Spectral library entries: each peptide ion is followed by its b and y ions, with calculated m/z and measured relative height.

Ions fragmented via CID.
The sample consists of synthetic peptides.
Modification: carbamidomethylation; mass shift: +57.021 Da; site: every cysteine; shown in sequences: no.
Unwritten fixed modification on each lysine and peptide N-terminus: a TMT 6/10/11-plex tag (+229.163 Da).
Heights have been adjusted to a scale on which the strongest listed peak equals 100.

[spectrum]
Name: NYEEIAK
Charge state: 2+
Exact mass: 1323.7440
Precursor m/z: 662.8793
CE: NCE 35
| m/e | I | ion |
| :-: | :-: | :-: |
| 765.362 | 100 | b4+ |
| 636.319 | 90 | b3+ |
| 689.440 | 83 | y4+ |
| 376.276 | 79 | y1+ |
| 560.397 | 79 | y3+ |
| 447.313 | 76 | y2+ |
| 878.446 | 66 | b5+ |
| 981.545 | 65 | y6+ |
| 818.482 | 63 | y5+ |
| 949.483 | 59 | b6+ |
| 344.213 | 50 | b1+ |
| 507.276 | 39 | b2+ |
| 345.223 | 9 | y4++ |
| 491.276 | 2 | y6++ |

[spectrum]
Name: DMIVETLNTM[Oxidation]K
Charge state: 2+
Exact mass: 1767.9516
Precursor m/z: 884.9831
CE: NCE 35
| m/e | I | ion |
| :-: | :-: | :-: |
| 589.322 | 100 | b3+ |
| 345.197 | 73 | b1+ |
| 817.433 | 73 | b5+ |
| 376.276 | 71 | y1+ |
| 688.390 | 71 | b4+ |
| 476.238 | 51 | b2+ |
| 1180.645 | 45 | y8+ |
| 952.534 | 41 | y6+ |
| 1081.576 | 41 | y7+ |
| 590.826 | 37 | y8++ |
| 738.402 | 35 | y4+ |
| 918.480 | 33 | b6+ |
| 541.292 | 29 | y7++ |
| 1031.564 | 27 | b7+ |
| 1145.607 | 20 | b8+ |
| 1424.769 | 18 | y10+ |
| 851.486 | 16 | y5+ |
| 476.770 | 14 | y6++ |
| 624.359 | 14 | y3+ |
| 1246.655 | 12 | b9+ |
| 1393.690 | 12 | b10+ |
| 523.311 | 10 | y2+ |
| 1293.729 | 10 | y9+ |
| 712.888 | 2 | y10++ |

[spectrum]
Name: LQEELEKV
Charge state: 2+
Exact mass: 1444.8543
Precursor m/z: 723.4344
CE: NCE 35
| m/e | I | ion |
| :-: | :-: | :-: |
| 664.895 | 100 | b7++ |
| 475.344 | 29 | y2+ |
| 600.355 | 27 | b3+ |
| 971.525 | 22 | b6+ |
| 1103.615 | 17 | y7+ |
| 343.254 | 16 | b1+ |
| 846.513 | 15 | y5+ |
| 604.387 | 12 | y3+ |
| 471.313 | 11 | b2+ |
| 717.471 | 11 | y4+ |
| 729.398 | 11 | b4+ |
| 975.556 | 11 | y6+ |
| 842.482 | 9 | b5+ |

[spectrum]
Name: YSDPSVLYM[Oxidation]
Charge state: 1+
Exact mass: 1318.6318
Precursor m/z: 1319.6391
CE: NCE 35
| m/e | I | ion |
| :-: | :-: | :-: |
| 595.292 | 100 | b3+ |
| 1154.593 | 62 | b8+ |
| 991.530 | 49 | b7+ |
| 878.446 | 35 | b6+ |
| 725.354 | 9 | y6+ |
| 779.377 | 8 | b5+ |
| 480.266 | 4 | b2+ |
| 393.234 | 2 | b1+ |
| 692.345 | 1 | b4+ |